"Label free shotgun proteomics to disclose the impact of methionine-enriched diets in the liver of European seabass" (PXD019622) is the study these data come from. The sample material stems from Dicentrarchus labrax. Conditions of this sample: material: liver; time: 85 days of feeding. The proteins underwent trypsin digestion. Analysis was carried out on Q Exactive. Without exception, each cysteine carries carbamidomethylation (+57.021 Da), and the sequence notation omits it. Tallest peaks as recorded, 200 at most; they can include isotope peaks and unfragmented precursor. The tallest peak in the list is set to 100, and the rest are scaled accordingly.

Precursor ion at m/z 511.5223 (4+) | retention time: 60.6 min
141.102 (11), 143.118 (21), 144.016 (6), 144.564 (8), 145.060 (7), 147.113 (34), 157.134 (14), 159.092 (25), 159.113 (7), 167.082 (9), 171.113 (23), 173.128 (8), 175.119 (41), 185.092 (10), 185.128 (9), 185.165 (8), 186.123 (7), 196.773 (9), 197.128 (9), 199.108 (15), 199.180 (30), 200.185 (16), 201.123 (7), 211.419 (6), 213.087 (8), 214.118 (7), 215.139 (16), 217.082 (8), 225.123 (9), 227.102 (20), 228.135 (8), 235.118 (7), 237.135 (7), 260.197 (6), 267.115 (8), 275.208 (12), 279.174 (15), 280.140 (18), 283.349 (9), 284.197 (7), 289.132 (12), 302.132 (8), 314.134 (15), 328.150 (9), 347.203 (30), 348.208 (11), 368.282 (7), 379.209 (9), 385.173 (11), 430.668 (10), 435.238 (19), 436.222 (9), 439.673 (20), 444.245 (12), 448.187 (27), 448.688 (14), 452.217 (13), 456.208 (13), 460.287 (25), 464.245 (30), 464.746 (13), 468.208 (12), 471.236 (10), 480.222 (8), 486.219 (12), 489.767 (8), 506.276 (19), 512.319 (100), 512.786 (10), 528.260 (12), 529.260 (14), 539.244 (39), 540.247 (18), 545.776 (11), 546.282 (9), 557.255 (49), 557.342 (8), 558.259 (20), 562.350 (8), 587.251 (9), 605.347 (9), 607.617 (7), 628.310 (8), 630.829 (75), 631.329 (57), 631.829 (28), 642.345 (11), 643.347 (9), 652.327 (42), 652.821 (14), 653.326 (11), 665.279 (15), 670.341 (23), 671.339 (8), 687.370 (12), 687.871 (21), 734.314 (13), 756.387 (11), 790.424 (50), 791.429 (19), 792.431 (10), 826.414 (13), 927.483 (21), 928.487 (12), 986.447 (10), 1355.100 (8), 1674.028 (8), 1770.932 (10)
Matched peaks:
  147.113 y(1) +K
  275.208 y(2) +K
  435.238 y(3) +C
  506.276 y(4) +A
  605.347 y(5) +V
  790.424 y(7) +GQ
  927.483 y(8) +H
  464.245 y(8)^2
  545.776 y(9)^2 +Y
  630.829 y(11)^2 +GL
  687.370 y(12)^2 +I
  199.108 b(2) +TP
  328.150 b(3) +E
  486.219 b(5) +SA
  557.255 b(6) +A
  670.341 b(7) +L
  468.208 b(5)-H2O
  539.244 b(6)-H2O
  652.327 b(7)-H2O
  171.113 a(2)
  529.260 a(6)
  642.345 a(7)
  284.197 int(LIG)
  314.134 int(PES)
  385.173 int(PESA)
  456.208 int(PESAA)
  471.236 int(GLYH)
  464.746 y(8)^2 M+1
  540.247 b(6)-H2O M+1
  546.282 y(9)^2 M+1
  558.259 b(6) M+1
  631.329 y(11)^2 M+1
  631.829 y(11)^2 M+2
  643.347 a(7) M+1
  653.326 b(7)-H2O M+1
  671.339 b(7) M+1
  791.429 y(7) M+1
  792.431 y(7) M+2
  928.487 y(8) M+1
Suggested sequence: TPESAALIGLYHGQVACKK
Confidence: confident
Modified residues: only the fixed ones; Elemental formula: C90H147N25O27S; Monoisotopic mass: 2042.0619 Da; Precursor error: -0.9 ppm; Share of listed intensity explained: 47%; Backbone bonds with an ion: 14 of 18